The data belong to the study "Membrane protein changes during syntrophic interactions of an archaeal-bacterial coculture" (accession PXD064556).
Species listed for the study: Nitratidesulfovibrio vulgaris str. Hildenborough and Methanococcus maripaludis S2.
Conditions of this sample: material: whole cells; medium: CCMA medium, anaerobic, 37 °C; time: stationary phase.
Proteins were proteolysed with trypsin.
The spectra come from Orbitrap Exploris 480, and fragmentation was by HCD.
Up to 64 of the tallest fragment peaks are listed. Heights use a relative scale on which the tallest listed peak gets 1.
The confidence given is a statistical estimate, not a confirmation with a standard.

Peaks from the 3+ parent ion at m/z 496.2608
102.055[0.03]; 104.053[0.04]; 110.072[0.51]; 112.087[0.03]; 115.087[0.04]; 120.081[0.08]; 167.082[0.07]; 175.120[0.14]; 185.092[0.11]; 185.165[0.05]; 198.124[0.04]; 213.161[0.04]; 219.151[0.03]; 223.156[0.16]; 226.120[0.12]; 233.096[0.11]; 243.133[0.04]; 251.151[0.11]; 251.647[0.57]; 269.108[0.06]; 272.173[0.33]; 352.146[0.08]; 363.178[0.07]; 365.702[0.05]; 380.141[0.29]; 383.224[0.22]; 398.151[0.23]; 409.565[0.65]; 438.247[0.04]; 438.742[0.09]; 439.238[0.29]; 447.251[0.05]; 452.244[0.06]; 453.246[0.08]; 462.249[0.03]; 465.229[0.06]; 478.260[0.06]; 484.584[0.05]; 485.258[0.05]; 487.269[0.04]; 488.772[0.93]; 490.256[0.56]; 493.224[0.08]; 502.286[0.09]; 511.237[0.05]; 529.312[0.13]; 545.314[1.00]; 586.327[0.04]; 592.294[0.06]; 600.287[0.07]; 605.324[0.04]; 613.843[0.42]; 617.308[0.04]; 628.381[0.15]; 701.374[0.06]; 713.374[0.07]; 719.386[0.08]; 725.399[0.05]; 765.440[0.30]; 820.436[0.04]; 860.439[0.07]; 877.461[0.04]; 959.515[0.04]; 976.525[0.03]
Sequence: EMHIVFLDNGRR
Confidence: secure
Elemental formula: C64H103N21O18S
Calculated mass: 1485.7511 Da
Intensity explained: 74%
Bonds covered: 9 of 11
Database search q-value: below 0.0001
Precursor neutral mass: 1485.761 Da
Residues whose order the peaks leave open: N9-R11
Peak assignments: 545.314 y9++ | 488.772 y8++ | 409.565 y10+++ | 251.647 y4++ | 490.256 p-H2O+++ | 110.072 imm H | 613.843 y10++ | 439.238 y7++ | 380.141 b3-H2O+ | 398.151 b3+ | 223.156 HI-CO internal | 175.120 y1+ | 233.096 a2+ | 251.151 HI internal | 502.286 y4+ | 493.224 b4-H2O+ | 453.246 y11+++ | 120.081 imm F | 600.287 y5-NH3+ | 713.374 y6-NH3+ | 860.439 y7-NH3+ | 269.108 MH internal | 592.294 b5-H2O+ | 485.258 y4-NH3+ | 365.702 y6++ | 185.165 IV-CO internal | 511.237 b4+ | 617.308 y5+ | 213.161 IV internal | 104.053 imm M | 877.461 y7+ | 605.324 y10-NH3++ | 243.133 y4-NH3++ | 959.515 y8-NH3+ | 102.055 a1+ | 112.087 imm R-NH3